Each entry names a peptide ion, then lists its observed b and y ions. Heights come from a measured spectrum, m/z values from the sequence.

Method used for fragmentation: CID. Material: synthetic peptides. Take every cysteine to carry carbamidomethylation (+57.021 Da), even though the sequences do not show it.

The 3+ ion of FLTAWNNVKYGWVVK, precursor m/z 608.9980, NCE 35
[173.1284, 1] y_3 2+
[246.1812, 3] y_2
[261.1598, 78] b_2
[266.1681, 1] y_4 2+
[294.6788, 1] y_5 2+
[345.2496, 2] y_3
[362.2074, 19] b_3
[376.2105, 3] y_6 2+
[433.2445, 7] b_4
[440.2580, 10] y_7 2+
[531.3289, 3] y_4
[537.7902, 2] b_9 2+
[546.8137, 6] y_9 2+
[588.3504, 8] y_5
[619.3218, 2] b_10 2+
[619.3239, 2] b_5
[696.8748, 228] y_11 2+
[732.3933, 91] y_12 2+
[740.8723, 1] b_12 2+
[751.4138, 13] y_6
[782.9172, 999] y_13 2+
[790.4064, 3] b_13 2+
[839.4592, 30] y_14 2+
[847.4097, 3] b_7
[879.5087, 7] y_7
[946.4781, 2] b_8
[978.5771, 1] y_8
[1074.5731, 1] b_9
[1092.6200, 1] y_9
[1206.6630, 1] y_10
[1294.6578, 1] b_11

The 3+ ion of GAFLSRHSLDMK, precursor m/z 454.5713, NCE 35
[129.0659, 6] b_2
[147.1128, 17] y_1
[197.0938, 1] y_3 2+
[276.1343, 21] b_3
[278.1533, 275] y_2
[297.1518, 1] y_5 2+
[365.6812, 8] y_6 2+
[385.2088, 22] b_7 2+
[389.2183, 14] b_4
[393.1802, 4] y_3
[428.7249, 17] b_8 2+
[443.7318, 17] y_7 2+
[476.2504, 5] b_5
[485.2669, 4] b_9 2+
[487.2478, 49] y_8 2+
[506.2643, 7] y_4
[542.7803, 999] b_10 2+
[543.7899, 204] y_9 2+
[593.2963, 17] y_5
[608.3006, 50] b_11 2+
[617.3240, 172] y_10 2+
[632.3515, 9] b_6
[652.8427, 2] y_11 2+
[730.3552, 4] y_6
[769.4104, 3] b_7
[856.4424, 1] b_8
[973.4884, 1] y_8

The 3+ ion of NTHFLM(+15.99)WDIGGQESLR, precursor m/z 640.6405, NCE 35
[188.1212, 1] y_3 2+
[216.0979, 2] b_2
[250.6162, 1] b_4 2+
[288.2030, 31] y_2
[316.6718, 12] y_5 2+
[345.1825, 16] y_6 2+
[353.1568, 10] b_3
[373.6932, 38] y_7 2+
[375.2350, 105] y_3
[430.2352, 140] y_8 2+
[473.7156, 24] b_7 2+
[487.7487, 34] y_9 2+
[500.2252, 7] b_4
[504.2776, 150] y_4
[531.2291, 429] b_8 2+
[580.7884, 67] y_10 2+
[587.7711, 847] b_9 2+
[613.3093, 62] b_5
[616.2819, 332] b_10 2+
[632.3362, 115] y_5
[644.7926, 2] b_11 2+
[654.3061, 18] y_11 2+
[689.3577, 314] y_6
[708.8219, 117] b_12 2+
[710.8481, 6] y_12 2+
[746.3792, 999] y_7
[760.3447, 74] b_6
[773.3432, 109] b_13 2+
[816.8592, 76] b_14 2+
[859.4632, 170] y_8
[903.4356, 3] y_15 2+
[946.4240, 27] b_7
[974.4902, 29] y_9
[1061.4509, 185] b_8
[1160.5695, 10] y_10
[1174.5350, 34] b_9
[1231.5564, 11] b_10
[1288.5779, 4] b_11

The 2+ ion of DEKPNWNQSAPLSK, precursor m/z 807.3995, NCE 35
[234.1448, 21] y_2
[245.0768, 4] b_2
[347.2289, 15] y_3
[373.1718, 19] b_3
[442.6985, 6] b_7 2+
[444.2816, 308] y_4
[470.2245, 7] b_4
[506.7278, 4] b_8 2+
[515.3188, 45] y_5
[550.2438, 1] b_9 2+
[584.2675, 19] b_5
[602.3508, 88] y_6
[621.3173, 153] y_11 2+
[634.2888, 13] b_11 2+
[685.3647, 472] y_12 2+
[690.8307, 4] b_12 2+
[730.4094, 54] y_7
[734.3468, 27] b_13 2+
[749.8860, 611] y_13 2+
[770.3468, 65] b_6
[844.4523, 110] y_8
[884.3897, 29] b_7
[1012.4483, 30] b_8
[1030.5316, 70] y_9
[1099.4803, 21] b_9
[1144.5746, 41] y_10
[1170.5175, 193] b_10
[1241.6273, 999] y_11
[1267.5702, 3] b_11
[1369.7223, 3] y_12
[1380.6543, 62] b_12
[1467.6863, 27] b_13

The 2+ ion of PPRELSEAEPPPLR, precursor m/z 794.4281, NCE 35
[288.2030, 2] y_2
[351.2139, 18] b_3
[385.2558, 19] y_3
[390.2242, 1] y_7 2+
[405.2112, 11] b_7 2+
[440.7298, 2] b_8 2+
[454.7455, 1] y_8 2+
[480.2565, 11] b_4
[482.3085, 22] y_4
[498.2614, 1] y_9 2+
[505.2511, 5] b_9 2+
[553.7775, 14] b_10 2+
[554.8035, 1] y_10 2+
[579.3613, 999] y_5
[593.3406, 10] b_5
[602.3038, 10] b_11 2+
[619.3248, 2] y_11 2+
[650.8303, 4] b_12 2+
[680.3726, 7] b_6
[697.3754, 199] y_12 2+
[707.3723, 7] b_13 2+
[708.4039, 13] y_6
[745.9017, 67] y_13 2+
[779.4410, 93] y_7
[809.4152, 77] b_7
[880.4523, 47] b_8
[908.4836, 11] y_8
[995.5156, 19] y_9
[1009.4949, 841] b_9
[1106.5476, 17] b_10
[1108.5997, 27] y_10
[1203.6005, 3] b_11
[1237.6423, 50] y_11
[1300.6532, 1] b_12
[1393.7434, 4] y_12
[1413.7373, 33] b_13
[1490.7961, 1] y_13